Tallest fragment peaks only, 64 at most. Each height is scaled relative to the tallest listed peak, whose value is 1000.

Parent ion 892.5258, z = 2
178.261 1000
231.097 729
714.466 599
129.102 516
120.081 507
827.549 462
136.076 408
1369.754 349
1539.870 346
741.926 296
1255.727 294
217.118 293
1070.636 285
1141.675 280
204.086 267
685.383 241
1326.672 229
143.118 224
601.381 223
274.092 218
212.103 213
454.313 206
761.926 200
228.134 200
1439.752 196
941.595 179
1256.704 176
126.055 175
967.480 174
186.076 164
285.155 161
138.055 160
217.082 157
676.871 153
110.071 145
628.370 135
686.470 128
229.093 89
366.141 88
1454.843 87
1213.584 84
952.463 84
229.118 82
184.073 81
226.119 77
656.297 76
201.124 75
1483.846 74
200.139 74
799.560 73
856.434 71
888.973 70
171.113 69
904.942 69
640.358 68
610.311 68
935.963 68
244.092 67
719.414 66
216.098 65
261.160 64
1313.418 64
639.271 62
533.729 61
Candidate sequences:
1. LRAIFILNEANNLGLL: firm, 99%
Molecular formula: C82H138N22O22
Theoretical neutral mass: 1783.0356 Da
Error: +0.8 ppm
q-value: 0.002
Source protein: Inter-alpha-trypsin inhibitor heavy chain H2 (ITIH2, P19823)
Position in protein: 393-408
Precursor neutral mass: 1783.037 Da
Order taken from the database: L1-I4
Peak assignments:
178.261 1000 [unknown]
231.097 729 [unknown]
714.466 599 [b6]
129.102 516 [unknown]
120.081 507 [immonium F]
827.549 462 [b7]
136.076 408 [unknown]
1369.754 349 [b12]
1539.870 346 [b14]
741.926 296 [b13^2]
1255.727 294 [b11]
217.118 293 [unknown]
1070.636 285 [b9]
1141.675 280 [b10]
204.086 267 [unknown]
685.383 241 [b12^2]
1326.672 229 [unknown]
143.118 224 [unknown]
601.381 223 [b5]
274.092 218 [unknown]
212.103 213 [unknown]
454.313 206 [b4]
761.926 200 [b14-17^2]
228.134 200 [unknown]
1439.752 196 [unknown]
941.595 179 [b8]
1256.704 176 [unknown]
126.055 175 [unknown]
967.480 174 [unknown]
186.076 164 [unknown]
285.155 161 [internal NLG]
138.055 160 [unknown]
217.082 157 [unknown]
676.871 153 [b12-17^2]
110.071 145 [unknown]
628.370 135 [unknown]
686.470 128 [a6]
229.093 89 [unknown]
366.141 88 [unknown]
1454.843 87 [unknown]
1213.584 84 [unknown]
952.463 84 [unknown]
229.118 82 [unknown]
184.073 81 [unknown]
226.119 77 [unknown]
656.297 76 [unknown]
201.124 75 [unknown]
1483.846 74 [unknown]
200.139 74 [unknown]
799.560 73 [a7]
856.434 71 [unknown]
888.973 70 [unknown]
171.113 69 [unknown]
904.942 69 [unknown]
640.358 68 [unknown]
610.311 68 [unknown]
935.963 68 [unknown]
244.092 67 [unknown]
719.414 66 [unknown]
216.098 65 [unknown]
261.160 64 [unknown]
1313.418 64 [unknown]
639.271 62 [unknown]
533.729 61 [unknown]
Likely also present: ATNGVIHYIDELLIPD (2+, m/z 891.97): y2 231.10, b8 856.43, b11 1213.58, b12 1326.67, b13 1439.75

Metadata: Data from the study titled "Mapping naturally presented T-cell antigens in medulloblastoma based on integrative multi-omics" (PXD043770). Origin (species): Homo sapiens. Recorded for this sample: material: brain tumor tissue; clinical group: medulloblastoma; extract: HLA class II immunoprecipitation (Tü39 and L243). Protease treatment was omitted before the peptides were measured. Mass spectrometer Orbitrap Fusion Lumos, fragmentation HCD.